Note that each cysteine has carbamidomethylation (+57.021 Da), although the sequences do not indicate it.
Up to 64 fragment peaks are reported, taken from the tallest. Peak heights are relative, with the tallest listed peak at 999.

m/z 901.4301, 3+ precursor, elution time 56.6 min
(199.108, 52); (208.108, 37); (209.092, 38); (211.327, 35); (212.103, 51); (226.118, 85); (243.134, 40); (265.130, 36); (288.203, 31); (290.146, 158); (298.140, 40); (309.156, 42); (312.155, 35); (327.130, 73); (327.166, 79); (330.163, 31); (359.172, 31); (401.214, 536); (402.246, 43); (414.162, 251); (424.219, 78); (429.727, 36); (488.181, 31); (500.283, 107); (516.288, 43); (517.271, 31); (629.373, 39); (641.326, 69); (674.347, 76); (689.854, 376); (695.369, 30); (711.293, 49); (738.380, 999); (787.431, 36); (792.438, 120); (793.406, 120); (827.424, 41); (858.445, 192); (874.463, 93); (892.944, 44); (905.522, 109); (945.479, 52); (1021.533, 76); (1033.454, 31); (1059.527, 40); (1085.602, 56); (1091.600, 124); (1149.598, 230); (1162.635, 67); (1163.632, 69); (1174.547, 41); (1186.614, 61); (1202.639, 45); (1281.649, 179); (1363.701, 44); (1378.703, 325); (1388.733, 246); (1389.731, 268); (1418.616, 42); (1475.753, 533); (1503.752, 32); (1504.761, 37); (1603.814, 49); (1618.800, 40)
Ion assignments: 738.380 is b7-18, 401.214 is y3, 414.162 is int(DNSP), 858.445 is y7, 500.283 is y4, 945.479 is y8, 1418.616 is y12, 1174.547 is y10, 827.424 is b8, 1059.527 is y9, 243.134 is b2, 429.727 is y7^2, 312.155 is b3-18, 330.163 is b3, 359.172 is int(PNF)
First choice: IESLAQNALACLDEDNSPNFVPER
Assignment confidence: 90%
Other possibilities: none in contention
Chemical formula: C114H180N32O42S
Share of listed intensity explained: 35%
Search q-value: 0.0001
Protein: Valine--tRNA ligase (valS, Q55522)
Organism: Synechocystis sp.
Precursor neutral mass: 2701.268 Da
Order taken from the database: I1-E2, L4-A8, L9-L12, D13-E14, P18-F20, P22-R24

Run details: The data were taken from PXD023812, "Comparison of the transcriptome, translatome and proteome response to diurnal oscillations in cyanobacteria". Source species: Synechocystis sp. PCC 6803 substr. GT-I. Peptides were generated by digestion with trypsin. The instrument in this experiment was Q Exactive HF; ions were fragmented by HCD.